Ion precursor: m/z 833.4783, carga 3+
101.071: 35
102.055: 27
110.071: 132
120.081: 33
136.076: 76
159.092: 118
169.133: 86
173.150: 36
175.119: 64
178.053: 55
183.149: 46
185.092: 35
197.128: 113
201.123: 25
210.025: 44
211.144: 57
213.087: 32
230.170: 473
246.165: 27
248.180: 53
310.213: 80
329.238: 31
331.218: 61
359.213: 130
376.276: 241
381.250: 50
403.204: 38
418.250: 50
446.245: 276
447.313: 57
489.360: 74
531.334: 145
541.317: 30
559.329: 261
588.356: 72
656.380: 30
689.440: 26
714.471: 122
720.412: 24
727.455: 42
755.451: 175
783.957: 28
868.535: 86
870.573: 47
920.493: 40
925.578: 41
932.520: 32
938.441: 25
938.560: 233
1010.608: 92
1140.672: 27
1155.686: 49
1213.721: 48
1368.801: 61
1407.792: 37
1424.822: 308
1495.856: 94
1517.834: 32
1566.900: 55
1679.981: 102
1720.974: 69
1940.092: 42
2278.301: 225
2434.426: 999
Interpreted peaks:
- 376.28: y1
- 489.36: y2
- 714.47: y4
- 870.57: y5
- 1940.09: y15
- 359.21: b1
- 446.25: b2
- 559.33: b3
- 656.38: b4
- 755.45: b5
- 868.54: b6
- 1010.61: b8
- 1140.67: y7-NH3
- 1424.82: y10-CH4SO
- 1495.86: y11-CH4SO
- 1566.90: y12-CH4SO
- 1679.98: y13-CH4SO
- 541.32: b3-H2O
- 331.22: a1
- 418.25: a2
- 531.33: a3
- 727.46: a5
- 310.21: int(LPV)
- 381.25: int(PVIA)
- 101.07: imm(Q)
- 102.06: imm(E)
- 159.09: imm(W)
- 230.17: intact tag
Rank 1: [TMT6plex]-ESLPVIAAPSM[Oxidation]WTRPQIK[TMT6plex]
Conf.: 99%
Modifications: a TMT 6/10/11-plex tag on the N-terminus, oxidation on M11 and a TMT 6/10/11-plex tag on K18; Chemical formula: C108[13C]8H190N26[15N]2O30S; Theoretical neutral mass: 2497.4132 Da; Precursor error: -0.1 ppm; Share of listed intensity explained: 52%; Bonds covered: 11 of 17; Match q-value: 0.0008; Taxon: Homo sapiens; Neutral mass: 2497.413 Da; Residues whose order the peaks leave open: P9-T13, P15-Q16

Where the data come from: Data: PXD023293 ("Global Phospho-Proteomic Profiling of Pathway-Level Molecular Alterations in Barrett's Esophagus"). Organism(s): Homo sapiens. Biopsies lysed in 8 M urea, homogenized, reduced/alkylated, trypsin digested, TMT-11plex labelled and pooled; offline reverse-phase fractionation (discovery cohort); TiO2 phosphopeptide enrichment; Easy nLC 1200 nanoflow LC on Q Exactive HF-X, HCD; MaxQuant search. Protease for the digest: trypsin. Measurements were performed with Q Exactive HF-X as the instrument. Peaks come from MaxQuant's processed lists, in which most multiply charged fragments are given as 1+.